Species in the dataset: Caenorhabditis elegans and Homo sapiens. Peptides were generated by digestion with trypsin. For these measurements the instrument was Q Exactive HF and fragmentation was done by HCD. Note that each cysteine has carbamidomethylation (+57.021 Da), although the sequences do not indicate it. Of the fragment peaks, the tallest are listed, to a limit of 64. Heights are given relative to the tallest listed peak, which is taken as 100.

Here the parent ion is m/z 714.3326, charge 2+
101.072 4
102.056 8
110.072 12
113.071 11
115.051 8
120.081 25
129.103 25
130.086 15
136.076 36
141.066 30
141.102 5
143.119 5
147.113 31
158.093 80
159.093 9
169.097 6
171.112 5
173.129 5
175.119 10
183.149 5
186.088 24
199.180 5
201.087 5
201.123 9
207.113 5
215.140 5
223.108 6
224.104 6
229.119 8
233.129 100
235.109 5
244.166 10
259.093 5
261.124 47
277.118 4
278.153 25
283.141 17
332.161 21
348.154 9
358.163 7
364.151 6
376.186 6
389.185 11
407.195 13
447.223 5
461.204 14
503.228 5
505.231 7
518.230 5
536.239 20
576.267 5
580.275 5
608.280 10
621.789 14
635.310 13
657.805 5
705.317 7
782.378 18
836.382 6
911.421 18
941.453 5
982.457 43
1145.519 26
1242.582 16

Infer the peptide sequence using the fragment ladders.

The precursor at m/z 714.3326 with charge 2+ has a neutral mass of 1426.651 Da.

y series | from C-terminus | start H2O + H+ (19.018):
y1 147.113: +128.095 = K
y2 278.153: +131.040 = M
y3 407.195: +129.042 = E
y4 536.239: +129.044 = E
y5 635.310: +99.071 = V
y6 782.378: +147.068 = F
y7 911.421: +129.043 = E
y8 982.457: +71.036 = A
y9 1145.519: +163.062 = Y
y10 1242.582: +97.063 = P
Spacing between the final y ion and MH+: 185.08 = a gap that may be A + N, or G + Q (this step gives no order)

The b ions, taken from the N-terminus, build up from a proton (1.007):
b2 186.088: +185.081 = a gap that may be A + N, or G + Q (this step gives no order)
b3 283.141: +97.053 = P

That gives (185.081 Da)PYAEFVEEMK; these steps do not settle the rest.

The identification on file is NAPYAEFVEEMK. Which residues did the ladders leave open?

185.081 Da is NA, whose residues add up to 185.080.
The peptide's calculated mass is 1426.644 Da.

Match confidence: 99%
Marked peaks:
a2	158.093
y2-NH3	261.124
y8	982.457
imm Y	136.076
y1	147.113
y9	1145.519
imm F	120.081
y1-H2O	129.103
y2	278.153
b2	186.088
int(APY)	332.161
y4	536.239
y6	782.378
y7	911.421
b3	283.141
y10	1242.582
y1-NH3	130.086
int(PYAE)	461.204
y10^2	621.789
y5	635.310
y3	407.195
y3-H2O	389.185
int(AEF)	348.154
int(VE-CO)	201.123
int(VE)	229.119
imm E	102.056
int(EFVE)	505.231
int(VEE)	358.163
int(EFV)	376.186
int(YAE)	364.151
int(AP)	169.097
int(YA)	235.109
int(AE)	201.087
int(AEFV)	447.223
int(YA-CO)	207.113
int(EE)	259.093
y4-H2O	518.230
int(AP-CO)	141.102
int(EF)	277.118